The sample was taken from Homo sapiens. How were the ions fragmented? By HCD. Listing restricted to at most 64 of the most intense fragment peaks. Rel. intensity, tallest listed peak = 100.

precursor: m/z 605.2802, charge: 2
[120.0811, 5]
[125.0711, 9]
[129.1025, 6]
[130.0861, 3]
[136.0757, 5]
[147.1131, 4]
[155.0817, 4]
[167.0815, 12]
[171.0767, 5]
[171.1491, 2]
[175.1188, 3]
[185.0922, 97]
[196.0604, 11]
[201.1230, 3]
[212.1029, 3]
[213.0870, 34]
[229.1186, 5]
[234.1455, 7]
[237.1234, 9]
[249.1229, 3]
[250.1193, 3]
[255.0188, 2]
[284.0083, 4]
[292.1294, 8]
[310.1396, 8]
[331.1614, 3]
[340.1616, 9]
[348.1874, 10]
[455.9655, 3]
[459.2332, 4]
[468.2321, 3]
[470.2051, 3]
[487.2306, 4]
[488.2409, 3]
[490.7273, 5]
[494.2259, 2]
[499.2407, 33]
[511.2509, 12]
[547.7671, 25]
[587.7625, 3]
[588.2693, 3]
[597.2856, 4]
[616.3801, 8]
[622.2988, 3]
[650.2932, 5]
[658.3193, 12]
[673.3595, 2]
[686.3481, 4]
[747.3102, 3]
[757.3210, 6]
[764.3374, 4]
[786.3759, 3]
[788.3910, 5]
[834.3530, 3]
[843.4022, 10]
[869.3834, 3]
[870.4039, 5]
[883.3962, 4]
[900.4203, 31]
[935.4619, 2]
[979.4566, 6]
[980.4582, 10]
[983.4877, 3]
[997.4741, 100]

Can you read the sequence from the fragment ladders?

The precursor is at m/z 605.2802, its charge is 2+, and its neutral mass is 1208.546 Da.

Stepping through the y ions from the C-terminus, beginning from water plus a proton (19.018):
y1 147.1131: +128.0953 = K
y2 234.1455: +87.0324 = S
y3 348.1874: +114.0419 = N
y4 511.2509: +163.0635 = Y
y5 658.3193: +147.0684 = F
y6 786.3759: +128.0566 = Q
y7 843.4022: +57.0263 = G
y8 900.4203: +57.0181 = G
y9 997.4741: +97.0538 = P
From the last y ion to the intact peptide (MH+): 212.08 = a gap that fits D + P (order open)

Series: b; read from: N-terminus; start: a proton (1.007):
b2 213.0870: +212.0797 = a gap that fits D + P (order open)
b3 310.1396: +97.0526 = P

That gives <212.0797>PGGQFYNSK; these steps do not settle the rest.

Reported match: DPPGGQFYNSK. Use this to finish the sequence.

DP accounts for the 212.0797 gap (calc. 212.080).
Whole peptide: calculated 1208.546 Da, measured 1208.546.

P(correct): 99%
Peak labels:
  147.1131 y1
  234.1455 y2
  348.1874 y3
  511.2509 y4
  658.3193 y5
  786.3759 y6
  843.4022 y7
  900.4203 y8
  997.4741 y9
  499.2407 y9 2+
  547.7671 y10 2+
  213.0870 b2
  310.1396 b3
  129.1025 y1-H2O
  130.0861 y1-NH3
  331.1614 y3-NH3
  494.2259 y4-NH3
  883.3962 y8-NH3
  979.4566 y9-H2O
  490.7273 y9-NH3 2+
  292.1294 b3-H2O
  185.0922 a2
  155.0817 int. PG
  212.1029 int. PGG
  340.1616 int. PGGQ
  487.2306 int. PGGQF
  650.2932 int. PGGQFY
  120.0811 imm. F
  136.0757 imm. Y